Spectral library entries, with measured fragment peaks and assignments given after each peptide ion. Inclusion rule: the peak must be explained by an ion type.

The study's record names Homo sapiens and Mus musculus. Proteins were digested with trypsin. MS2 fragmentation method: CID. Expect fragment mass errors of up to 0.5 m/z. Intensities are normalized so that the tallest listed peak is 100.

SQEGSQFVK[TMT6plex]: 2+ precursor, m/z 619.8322
216.1 9 b2
345.2 10 b3
376.3 100 y1
377.1 6 y1 M+1
384.1 4 b4-H2O
402.1 9 b4
471.2 4 b5-H2O
475.4 63 y2
476.3 3 y2 M+1
489.2 7 b5
512.3 30 y7^2
599.2 16 b6-H2O
611.0 28 precursor-H2O^2
733.4 3 y4-NH3
746.3 12 b7-H2O
750.4 24 y4
751.5 2 y4 M+1
764.3 17 b7
837.5 11 y5
863.4 32 b8
894.5 28 y6
895.6 3 y6 M+1
1023.5 21 y7
1024.5 2 y7 M+1
Match probability: 0.99

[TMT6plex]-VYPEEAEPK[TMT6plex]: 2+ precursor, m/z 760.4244
301.4 15 a1
329.3 44 b1
376.3 5 y1
464.3 8 a2
473.3 100 y2
492.4 74 b2
514.8 12 y7^2
571.4 4 b3-H2O
584.3 9 y3-H2O
596.3 14 y8^2
602.2 5 y3
655.4 4 y4-H2O
673.3 29 y4
718.4 15 b4
751.4 11 precursor-H2O^2
802.4 17 y5
847.4 24 b5
918.4 15 b6
1010.4 4 y7-H2O
1019.6 5 a7
1028.5 96 y7
1029.4 9 y7 M+1
1047.6 69 b7
1191.7 57 y8
Match probability: 0.99